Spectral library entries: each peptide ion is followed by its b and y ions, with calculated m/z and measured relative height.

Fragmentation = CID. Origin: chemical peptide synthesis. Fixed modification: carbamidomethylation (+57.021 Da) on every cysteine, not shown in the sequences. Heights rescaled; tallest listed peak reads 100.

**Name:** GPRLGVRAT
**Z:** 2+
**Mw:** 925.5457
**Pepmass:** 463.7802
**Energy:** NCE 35
MZ	Intensity (%)	Ion
155.081	2	b2
191.103	3	y2
311.183	13	b3
347.204	11	y3
368.732	100	b7²⁺
386.743	8	y7²⁺
404.251	58	b8²⁺
424.267	26	b4
435.269	6	y8²⁺
446.272	48	y4
481.288	3	b5
503.294	29	y5
580.357	18	b6
616.378	42	y6

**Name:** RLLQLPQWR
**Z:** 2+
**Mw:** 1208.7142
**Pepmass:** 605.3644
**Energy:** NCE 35
MZ	Intensity (%)	Ion
175.119	13	y1
256.171	3	b4²⁺
270.192	6	b2
312.713	2	b5²⁺
361.198	13	y2
383.277	13	b3
414.230	1	y6²⁺
425.269	3	b7²⁺
470.772	6	y7²⁺
489.257	6	y3
511.335	42	b4
518.309	11	b8²⁺
527.314	6	y8²⁺
586.310	63	y4
624.419	100	b5
699.394	30	y5
721.472	10	b6
827.452	23	y6
849.531	92	b7
940.536	47	y7
1035.610	52	b8
1053.620	66	y8

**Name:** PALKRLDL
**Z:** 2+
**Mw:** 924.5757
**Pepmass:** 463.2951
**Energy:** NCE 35
MZ	Intensity (%)	Ion
169.097	18	b2
247.129	2	y2
282.181	7	b3
283.692	1	b5²⁺
322.708	2	y5²⁺
340.234	7	b6²⁺
379.250	15	y6²⁺
397.748	100	b7²⁺
410.276	2	b4
414.769	28	y7²⁺
516.314	12	y4
566.377	4	b5
644.409	25	y5
679.461	2	b6
757.493	40	y6
794.488	3	b7
828.530	12	y7